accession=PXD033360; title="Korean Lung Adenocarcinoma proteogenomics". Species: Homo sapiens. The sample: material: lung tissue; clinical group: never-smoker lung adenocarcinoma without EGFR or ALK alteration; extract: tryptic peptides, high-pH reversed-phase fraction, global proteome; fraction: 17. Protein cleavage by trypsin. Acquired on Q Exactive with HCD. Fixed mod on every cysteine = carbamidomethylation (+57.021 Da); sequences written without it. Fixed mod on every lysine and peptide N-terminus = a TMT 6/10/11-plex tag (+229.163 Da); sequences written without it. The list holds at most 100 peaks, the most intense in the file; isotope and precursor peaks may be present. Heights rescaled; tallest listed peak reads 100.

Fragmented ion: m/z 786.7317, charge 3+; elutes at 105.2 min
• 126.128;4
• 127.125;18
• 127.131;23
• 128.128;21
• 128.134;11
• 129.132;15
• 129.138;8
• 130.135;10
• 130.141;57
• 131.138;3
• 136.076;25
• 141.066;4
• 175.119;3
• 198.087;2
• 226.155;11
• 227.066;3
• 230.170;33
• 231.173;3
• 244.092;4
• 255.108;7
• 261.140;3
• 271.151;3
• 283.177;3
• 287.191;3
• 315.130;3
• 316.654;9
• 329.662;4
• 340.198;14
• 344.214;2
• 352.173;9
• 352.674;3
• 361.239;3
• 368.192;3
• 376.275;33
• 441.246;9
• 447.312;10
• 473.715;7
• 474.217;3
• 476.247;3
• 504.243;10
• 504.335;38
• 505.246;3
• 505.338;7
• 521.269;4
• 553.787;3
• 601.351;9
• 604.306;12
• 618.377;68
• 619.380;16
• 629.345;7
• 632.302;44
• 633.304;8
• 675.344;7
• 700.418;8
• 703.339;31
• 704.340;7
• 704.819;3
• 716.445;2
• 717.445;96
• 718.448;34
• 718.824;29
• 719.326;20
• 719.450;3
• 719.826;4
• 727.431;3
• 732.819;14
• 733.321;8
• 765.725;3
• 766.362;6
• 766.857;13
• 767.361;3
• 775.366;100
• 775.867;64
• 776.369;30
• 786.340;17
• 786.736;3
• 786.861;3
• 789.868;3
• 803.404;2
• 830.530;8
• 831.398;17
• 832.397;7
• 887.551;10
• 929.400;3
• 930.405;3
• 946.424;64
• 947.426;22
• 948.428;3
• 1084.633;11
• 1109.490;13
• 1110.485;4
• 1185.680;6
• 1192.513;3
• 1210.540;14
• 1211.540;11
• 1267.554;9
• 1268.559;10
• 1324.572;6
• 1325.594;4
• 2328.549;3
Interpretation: GGCQAQDYTGGM[Oxidation]GIVNGAK (confidence 90%)
Molecular formula: C92[13C]8H162N26[15N]2O33S2 | Calculated monoisotopic mass: 2357.1510 Da | Cleavages seen: 18 of 18 | Protein: Adipocyte enhancer-binding protein 1 (AEBP1, Q8IUX7) | Species: Homo sapiens | Residues whose order the peaks leave open: none
Labelled peaks: y1 = 376.275 | y2 = 447.312 | y3 = 504.335 | y4 = 618.377 | y5 = 717.445 | y6 = 830.530 | y7 = 887.551 | b1 = 287.191 | b2 = 344.214 | b3 = 504.243 | b4 = 632.302 | b5 = 703.339 | b6 = 831.398 | b7 = 946.424 | b8 = 1109.490 | b9 = 1210.540 | b10 = 1267.554 | b11 = 1324.572 | y4-17 = 601.351 | y5-17 = 700.418 | y10-64 = 1084.633 | y11-64 = 1185.680 | b7-17 = 929.400 | a3 = 476.247 | a4 = 604.306 | a5 = 675.344 | a6 = 803.404 | internal-QD = 244.092 | internal-AQD = 315.130 | immonium Y = 136.076 | cleaved tag = 230.170 | reporter ion = 126.128 | reporter ion = 127.125 | reporter ion = 127.131 | reporter ion = 128.128 | reporter ion = 128.134 | reporter ion = 129.132 | reporter ion = 129.138 | reporter ion = 130.135 | reporter ion = 130.141 | reporter ion = 131.138 | cleaved tag 13C = 231.173 | b3 13C = 505.246 | y3 13C = 505.338 | y4 13C = 619.380 | b4 13C = 633.304 | b5 13C = 704.340 | y5 13C = 718.448 | y5 13C2 = 719.450 | b6 13C = 832.397 | b7-17 13C = 930.405 | b7 13C = 947.426 | b7 13C2 = 948.428 | b8 13C = 1110.485 | b9 13C = 1211.540 | b10 13C = 1268.559